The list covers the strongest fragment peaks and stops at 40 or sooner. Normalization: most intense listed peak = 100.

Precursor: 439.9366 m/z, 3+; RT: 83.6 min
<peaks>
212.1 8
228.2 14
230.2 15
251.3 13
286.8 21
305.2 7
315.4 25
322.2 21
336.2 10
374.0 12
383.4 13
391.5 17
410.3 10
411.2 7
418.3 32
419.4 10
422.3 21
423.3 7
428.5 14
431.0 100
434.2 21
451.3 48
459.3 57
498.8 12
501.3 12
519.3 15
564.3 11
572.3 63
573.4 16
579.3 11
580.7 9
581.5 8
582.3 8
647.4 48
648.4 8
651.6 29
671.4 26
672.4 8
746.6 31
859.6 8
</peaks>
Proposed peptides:
  (+304.21)-ITQVLHFR (99%)
PTMs: a TMTpro tag on the N-terminus; Chemical formula: C55[13C]7H101N15[15N]2O14; Monoisotopic mass: 1316.7889 Da; Precursor mass error: -0.7 ppm; Share of listed intensity explained: 49%; Bond coverage: 6 of 7; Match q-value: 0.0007; Precursor neutral mass: 1316.788 Da
Labelled peaks: y2 (322.2) | y3 (459.3) | y3²⁺ (230.2) | y4²⁺ (286.8) | y5 (671.4) | y5²⁺ (336.2) | b1 (418.3) | b2 (519.3) | b3 (647.4) | b4²⁺ (374.0) | b5 (859.6) | b6²⁺ (498.8) | y2-NH3 (305.2) | b2-H2O (501.3) | y4 or b7²⁺ (572.3) | precursor-H2O³⁺ (434.2) | b1+i (419.4) | b3+i (648.4) | y5+i (672.4)

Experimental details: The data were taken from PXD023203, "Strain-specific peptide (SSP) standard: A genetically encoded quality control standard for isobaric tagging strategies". Source species: Mus musculus. Conditions of this sample: material: liver; mixed channels: liver from 8 mouse strains (129S1/SvImJ, A/J, C57BL/6J, CAST/EiJ, NOD/ShiLtJ, NZO/HlLtJ, PWK/PhJ, WSB/EiJ). Proteins were proteolysed with trypsin. Measured on Orbitrap Eclipse (CID). Fragment m/z values are accurate only to about 0.5.